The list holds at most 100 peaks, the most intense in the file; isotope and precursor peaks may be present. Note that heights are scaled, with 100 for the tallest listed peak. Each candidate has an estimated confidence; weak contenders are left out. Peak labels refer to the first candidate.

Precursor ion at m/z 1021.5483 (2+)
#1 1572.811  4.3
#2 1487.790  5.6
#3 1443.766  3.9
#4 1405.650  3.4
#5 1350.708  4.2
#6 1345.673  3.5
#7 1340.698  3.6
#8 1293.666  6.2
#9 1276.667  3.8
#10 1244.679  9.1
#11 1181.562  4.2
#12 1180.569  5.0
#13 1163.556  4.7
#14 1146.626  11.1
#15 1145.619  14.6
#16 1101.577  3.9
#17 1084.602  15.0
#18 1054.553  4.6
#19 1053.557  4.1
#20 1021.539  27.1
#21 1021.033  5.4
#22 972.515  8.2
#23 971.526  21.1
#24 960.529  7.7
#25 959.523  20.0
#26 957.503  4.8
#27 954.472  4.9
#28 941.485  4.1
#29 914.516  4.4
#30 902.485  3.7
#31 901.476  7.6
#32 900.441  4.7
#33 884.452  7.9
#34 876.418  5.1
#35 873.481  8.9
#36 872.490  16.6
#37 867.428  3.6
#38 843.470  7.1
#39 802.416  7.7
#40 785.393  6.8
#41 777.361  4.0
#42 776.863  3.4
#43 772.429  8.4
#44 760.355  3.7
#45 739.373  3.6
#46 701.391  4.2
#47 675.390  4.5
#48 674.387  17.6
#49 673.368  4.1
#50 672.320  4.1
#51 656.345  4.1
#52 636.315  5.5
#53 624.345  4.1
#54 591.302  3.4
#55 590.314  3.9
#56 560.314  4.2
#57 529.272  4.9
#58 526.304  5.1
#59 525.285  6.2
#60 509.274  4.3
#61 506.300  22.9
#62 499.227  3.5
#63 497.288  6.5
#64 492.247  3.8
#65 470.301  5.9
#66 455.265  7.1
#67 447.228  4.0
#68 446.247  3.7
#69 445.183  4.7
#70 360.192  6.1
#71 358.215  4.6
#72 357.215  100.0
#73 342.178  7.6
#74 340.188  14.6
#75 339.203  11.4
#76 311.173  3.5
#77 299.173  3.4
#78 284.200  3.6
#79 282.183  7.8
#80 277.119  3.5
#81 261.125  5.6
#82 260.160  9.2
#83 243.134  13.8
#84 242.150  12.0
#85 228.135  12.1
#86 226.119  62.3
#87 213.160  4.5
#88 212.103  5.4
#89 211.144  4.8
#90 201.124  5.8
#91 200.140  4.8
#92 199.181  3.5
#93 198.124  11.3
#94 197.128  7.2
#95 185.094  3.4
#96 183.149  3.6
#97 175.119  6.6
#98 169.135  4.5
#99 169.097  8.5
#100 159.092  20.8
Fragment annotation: 260.160 = y2 +QL, 357.215 = y3 +P, 470.301 = y4 +I, 228.135 = b2 +NL, 342.178 = b3 +N, 455.265 = b4 +L, 526.304 = b5 +A, 673.368 = b6 +F, 802.416 = b7 +E, 901.476 = b8 +V, 972.515 = b9 +A, 1101.577 = b10 +E, 1443.766 = b13 +TQL, 1572.811 = b14 +E, 242.150 = y2-H2O, 243.134 = y2-NH3, 339.203 = y3-H2O, 340.188 = y3-NH3, 1053.557 = y9-NH3, 509.274 = b5-NH3, 656.345 = b6-NH3, 785.393 = b7-NH3, 884.452 = b8-NH3, 200.140 = a2, 299.173 = int. NLA, 447.228 = int. AFEV, 358.215 = y3 iso1, 902.485 = b8 iso1, 1054.553 = y9-NH3 iso1
Ranking:
1. NLNLAFEVAETQLEIPQL (99%)
Mass error: +4.3 ppm | Backbone bonds with an ion: 13 of 17 | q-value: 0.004 | Cleavage: one end was not made by the enzyme

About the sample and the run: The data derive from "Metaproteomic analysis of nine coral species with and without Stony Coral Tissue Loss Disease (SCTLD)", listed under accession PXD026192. Coral skeleton with tissue was lysed in 5% SDS by brushing and tip sonication, then reduced (DTT), alkylated (CAA) and trypsin-digested on micro S-traps; label-free bottom-up LC-MS/MS on an Orbitrap Fusion Lumos. Experimental condition: organism: Diploria labyrinthiformis; material: coral nubbin (tissue with skeleton). Peptides were produced with trypsin as the protease. What were the spectra measured on? Orbitrap Fusion Lumos.